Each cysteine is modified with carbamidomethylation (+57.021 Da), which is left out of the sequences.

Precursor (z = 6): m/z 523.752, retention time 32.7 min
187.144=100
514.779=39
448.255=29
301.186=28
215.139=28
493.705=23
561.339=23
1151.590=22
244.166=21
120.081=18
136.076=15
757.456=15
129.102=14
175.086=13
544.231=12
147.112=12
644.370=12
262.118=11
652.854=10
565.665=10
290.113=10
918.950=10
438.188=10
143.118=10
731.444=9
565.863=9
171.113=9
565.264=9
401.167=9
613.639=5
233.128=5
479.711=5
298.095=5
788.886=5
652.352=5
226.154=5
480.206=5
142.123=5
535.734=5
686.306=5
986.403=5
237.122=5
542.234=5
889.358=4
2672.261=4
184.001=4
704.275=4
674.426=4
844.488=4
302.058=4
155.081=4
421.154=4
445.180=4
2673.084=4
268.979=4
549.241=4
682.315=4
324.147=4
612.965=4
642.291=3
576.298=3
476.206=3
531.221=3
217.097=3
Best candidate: TLTPGGHAEHDGQPYCHKPCYGILFGPK - 90%
Mods: only the fixed ones | Elemental formula: C140H205N39O40S2 | Calculated monoisotopic mass: 3136.4647 Da | Bond coverage: 11 of 27 | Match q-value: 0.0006 | From protein: Cysteine-rich protein 2 (CRIP2, P52943) | Protein positions: 159-186 | Observed mass: 3136.468 Da
What each peak is:
- 187.14: a2
- 448.26: y4
- 301.19: y3
- 215.14: b2
- 561.34: y5
- 1151.59: y10
- 244.17: y2
- 120.08: imm. F
- 136.08: imm. Y
- 129.10: y1-H2O
- 147.11: y1
- 918.95: y15 2+
- 143.12: internal-GI-CO
- 731.44: y7
- 171.11: internal-GI
- 298.10: internal-CH
- 788.89: y13 2+
- 226.15: y2-H2O
- 686.31: internal-PYCHK
- 674.43: y6
- 155.08: internal-PG
- 421.15: internal-PYC
- 549.24: internal-PGGHAE
- 612.97: y15 3+
- 642.29: b13-H2O 2+
- 576.30: y10 2+

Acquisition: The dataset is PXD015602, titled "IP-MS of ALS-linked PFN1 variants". The sample was prepared from Homo sapiens. Sample conditions: extract: immunoprecipitation of PFN1; genotype: wild-type PFN1. Proteolysis was carried out with trypsin. MS2 spectra: HCD, acquired on Q Exactive.